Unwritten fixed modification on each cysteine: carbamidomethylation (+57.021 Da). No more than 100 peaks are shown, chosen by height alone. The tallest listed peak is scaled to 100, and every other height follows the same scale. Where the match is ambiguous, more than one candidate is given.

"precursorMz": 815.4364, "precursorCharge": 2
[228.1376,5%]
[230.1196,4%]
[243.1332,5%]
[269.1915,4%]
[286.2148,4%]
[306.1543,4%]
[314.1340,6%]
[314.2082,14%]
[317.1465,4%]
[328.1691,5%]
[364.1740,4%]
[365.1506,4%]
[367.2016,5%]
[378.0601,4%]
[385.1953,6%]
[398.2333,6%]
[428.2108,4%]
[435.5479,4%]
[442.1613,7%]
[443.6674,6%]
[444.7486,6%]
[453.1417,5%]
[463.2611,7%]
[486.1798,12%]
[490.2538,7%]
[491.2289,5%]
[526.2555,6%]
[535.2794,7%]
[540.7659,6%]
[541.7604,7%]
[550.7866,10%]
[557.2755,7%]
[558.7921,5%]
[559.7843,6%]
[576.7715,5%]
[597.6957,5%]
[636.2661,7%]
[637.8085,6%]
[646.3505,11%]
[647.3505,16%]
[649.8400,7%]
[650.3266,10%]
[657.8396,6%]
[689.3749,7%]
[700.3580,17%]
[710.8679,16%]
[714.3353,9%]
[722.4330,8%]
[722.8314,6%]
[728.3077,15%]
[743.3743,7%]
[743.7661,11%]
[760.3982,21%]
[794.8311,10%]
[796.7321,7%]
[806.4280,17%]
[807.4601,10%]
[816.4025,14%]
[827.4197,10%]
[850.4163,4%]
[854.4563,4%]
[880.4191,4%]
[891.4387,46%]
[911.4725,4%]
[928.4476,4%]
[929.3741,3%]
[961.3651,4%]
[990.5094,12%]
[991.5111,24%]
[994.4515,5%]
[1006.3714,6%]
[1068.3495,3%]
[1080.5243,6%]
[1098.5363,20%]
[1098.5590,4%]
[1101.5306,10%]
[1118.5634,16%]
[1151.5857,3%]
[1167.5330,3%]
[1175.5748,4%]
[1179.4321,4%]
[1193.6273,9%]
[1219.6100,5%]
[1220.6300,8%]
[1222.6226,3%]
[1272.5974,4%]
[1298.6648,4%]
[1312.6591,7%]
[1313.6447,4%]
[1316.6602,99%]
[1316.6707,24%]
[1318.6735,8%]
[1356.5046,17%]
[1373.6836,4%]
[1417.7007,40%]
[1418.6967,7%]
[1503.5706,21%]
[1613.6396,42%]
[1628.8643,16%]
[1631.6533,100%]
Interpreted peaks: 490.2538 -> y5, 646.3505 -> y6, 760.3982 -> y7, 891.4387 -> y8, 990.5094 -> y9, 1118.5634 -> y10, 559.7843 -> y10^2+, 1219.6100 -> y11, 1316.6602 -> y12, 1417.7007 -> y13, 314.2082 -> b3, 743.3743 -> y7-NH3, 1101.5306 -> y10-NH3, 550.7866 -> y10-H2O^2+, 1298.6648 -> y12-H2O, 649.8400 -> y12-H2O^2+, 650.3266 -> y12-NH3^2+, 700.3580 -> y13-H2O^2+, 1220.6300 -> b11-NH3, 286.2148 -> a3, 806.4280 -> precursor-H2O^2+, 557.2755 -> int(PTQVM), 1418.6967 -> y13 M+1
Proposed peptides:
* VLTPTQVMNRPSSIS (prob. 99%)
Formula: C69H120N20O23S
Mass error: +1.6 ppm
Termini: one end was not made by the enzyme

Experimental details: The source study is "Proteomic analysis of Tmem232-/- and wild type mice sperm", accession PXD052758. Source organism: Mus musculus. Conditions of this sample: material: sperm from caudal epididymis; time: 8 weeks old; multiplexed genotypes: Tmem232 knockout and wild type. The digest was prepared with trypsin. Analysis was carried out on timsTOF Pro. Note that fragments of known charge are reported as if singly charged.